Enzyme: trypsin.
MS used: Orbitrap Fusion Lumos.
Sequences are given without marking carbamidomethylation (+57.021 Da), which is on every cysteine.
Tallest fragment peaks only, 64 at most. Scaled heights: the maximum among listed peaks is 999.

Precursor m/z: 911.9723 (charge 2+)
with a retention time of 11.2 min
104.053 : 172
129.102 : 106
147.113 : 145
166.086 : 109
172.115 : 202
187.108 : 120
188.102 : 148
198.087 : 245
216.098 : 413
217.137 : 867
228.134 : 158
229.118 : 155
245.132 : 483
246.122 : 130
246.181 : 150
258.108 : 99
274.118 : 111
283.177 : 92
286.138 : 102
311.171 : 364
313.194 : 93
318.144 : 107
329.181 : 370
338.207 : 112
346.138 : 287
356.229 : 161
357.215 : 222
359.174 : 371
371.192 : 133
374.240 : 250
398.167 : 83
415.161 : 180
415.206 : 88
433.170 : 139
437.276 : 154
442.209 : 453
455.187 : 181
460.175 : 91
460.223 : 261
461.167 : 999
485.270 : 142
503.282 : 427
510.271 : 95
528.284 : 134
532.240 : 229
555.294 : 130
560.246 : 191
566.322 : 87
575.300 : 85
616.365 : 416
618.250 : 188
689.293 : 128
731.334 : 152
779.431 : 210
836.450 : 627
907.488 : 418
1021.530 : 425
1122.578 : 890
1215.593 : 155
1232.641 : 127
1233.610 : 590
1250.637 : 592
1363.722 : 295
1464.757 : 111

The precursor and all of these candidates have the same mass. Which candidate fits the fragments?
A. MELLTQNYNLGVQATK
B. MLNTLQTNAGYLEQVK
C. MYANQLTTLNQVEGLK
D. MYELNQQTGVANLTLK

Answer: B
In terms of matched b and y ions, the counts are 1 for A, 16 for B, 1 for C and 1 for D.

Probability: 99%
Annotation: 104.053 (imm M); 129.102 (y1-H2O); 147.113 (y1); 188.102 (int NT-CO); 198.087 (int NT-H2O); 216.098 (int NT); 217.137 (a2); 228.134 (int LN); 245.132 (b2); 246.181 (y2); 258.108 (int EQ); 311.171 (int LNT-H2O); 329.181 (int LNT); 356.229 (y3-H2O); 357.215 (y3-NH3); 359.174 (b3); 371.192 (int LEQ); 374.240 (y3); 442.209 (b4-H2O); 460.223 (b4); 485.270 (y4-H2O); 503.282 (y4); 555.294 (b5-H2O); 616.365 (y5); 779.431 (y6); 836.450 (y7); 907.488 (y8); 1021.530 (y9); 1122.578 (y10); 1233.610 (y11-NH3); 1250.637 (y11); 1363.722 (y12); 1464.757 (y13)